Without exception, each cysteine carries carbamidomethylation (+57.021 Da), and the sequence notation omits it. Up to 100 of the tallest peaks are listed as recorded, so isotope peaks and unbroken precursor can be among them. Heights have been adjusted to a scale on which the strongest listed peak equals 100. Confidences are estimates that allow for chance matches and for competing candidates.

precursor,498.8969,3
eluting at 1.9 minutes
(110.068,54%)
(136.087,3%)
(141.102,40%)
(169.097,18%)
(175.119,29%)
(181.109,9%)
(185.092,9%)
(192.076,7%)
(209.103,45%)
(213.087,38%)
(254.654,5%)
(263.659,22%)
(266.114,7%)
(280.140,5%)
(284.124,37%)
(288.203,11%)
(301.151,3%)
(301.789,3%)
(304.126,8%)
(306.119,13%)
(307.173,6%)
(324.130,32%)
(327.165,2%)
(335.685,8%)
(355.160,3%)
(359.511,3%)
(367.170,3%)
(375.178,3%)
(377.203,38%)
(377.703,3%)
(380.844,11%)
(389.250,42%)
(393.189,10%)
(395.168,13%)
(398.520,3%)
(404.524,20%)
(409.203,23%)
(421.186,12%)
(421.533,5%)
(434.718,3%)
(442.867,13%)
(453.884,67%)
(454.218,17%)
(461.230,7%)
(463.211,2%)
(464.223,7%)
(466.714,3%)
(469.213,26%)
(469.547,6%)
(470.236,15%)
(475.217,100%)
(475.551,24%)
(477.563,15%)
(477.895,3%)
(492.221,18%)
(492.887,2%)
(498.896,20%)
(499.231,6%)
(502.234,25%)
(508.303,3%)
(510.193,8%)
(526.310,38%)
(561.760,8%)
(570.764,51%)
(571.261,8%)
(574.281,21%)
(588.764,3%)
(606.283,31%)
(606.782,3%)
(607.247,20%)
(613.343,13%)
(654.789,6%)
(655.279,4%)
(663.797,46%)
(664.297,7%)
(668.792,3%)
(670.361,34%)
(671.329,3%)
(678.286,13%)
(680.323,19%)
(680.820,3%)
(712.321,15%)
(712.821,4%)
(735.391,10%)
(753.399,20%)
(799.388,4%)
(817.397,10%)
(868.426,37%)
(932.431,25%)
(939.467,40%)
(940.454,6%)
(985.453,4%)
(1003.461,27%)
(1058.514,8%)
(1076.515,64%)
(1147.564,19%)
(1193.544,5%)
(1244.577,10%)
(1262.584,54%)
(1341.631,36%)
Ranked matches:
- APDAHADM[Oxidation]GSHTIR [0.99]
Error: +0.5 ppm; Matched intensity: 76%; Bonds covered: 13 of 13; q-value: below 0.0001; From protein: Alpha-mannosidase (SMACR_00353, A0A8S8ZHH8); Residues: 926-939; Order taken from the database: none
Explained peaks: 141.102 a2; 169.097 b2; 175.119 y1; 181.109 int AH-CO; 185.092 int PD-CO; 209.103 int AH; 213.087 int PD; 254.654 y4-H2O 2+; 263.659 y4 2+; 266.114 b3-H2O; 280.140 int AHA; 284.124 b3; 288.203 y2; 307.173 y5 2+; 324.130 int DAH; 327.165 a4; 335.685 y6 2+; 355.160 b4; 377.203 y7-CH4SO 2+; 377.703 y7-CH4SO 2+ 13C; 389.250 y3; 395.168 int DAHA; 404.524 y11 3+; 409.203 y7 2+; 434.718 y8-CH4SO 2+; 442.867 y12 3+; 464.223 a5; 466.714 y8 2+; 470.236 y9-CH4SO 2+; 475.217 y13 3+; 475.551 y13 3+ 13C; 477.563 precursor-CH4SO 3+; 477.895 precursor-CH4SO 3+ 13C; 492.221 b5; 498.896 precursor 3+; 499.231 precursor 3+ 13C; 502.234 y9 2+; 508.303 y4-H2O; 526.310 y4; 561.760 y10-H2O 2+; 570.764 y10 2+; 571.261 y10 2+ 13C; 574.281 y11-CH4SO 2+; 606.283 y11 2+; 606.782 y11 2+ 13C; 607.247 int PDAHAD; 613.343 y5; 654.789 y12-H2O 2+; 655.279 y12-NH3 2+; 663.797 y12 2+; 664.297 y12 2+ 13C; 670.361 y6; 678.286 b7; 680.323 y13-CH4SO 2+; 680.820 y13-CH4SO 2+ 13C; 712.321 y13 2+; 712.821 y13 2+ 13C; 753.399 y7-CH4SO; 799.388 y7-H2O; 817.397 y7; 868.426 y8-CH4SO; 932.431 y8; 939.467 y9-CH4SO; 985.453 y9-H2O; 1003.461 y9; 1147.564 y11-CH4SO; 1193.544 y11-H2O; 1262.584 y12-CH4SO

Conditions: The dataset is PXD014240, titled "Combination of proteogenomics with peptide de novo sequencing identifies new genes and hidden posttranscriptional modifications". Taxonomy: Sordaria macrospora. Experimental condition: strain: R19027 (wild type); genotype: wild type; genome: PRJNA391581; material: mycelium; time: 7 days; medium: BMM liquid medium; method: trypsin digestion, pH 8. Digestion of the proteins employed trypsin.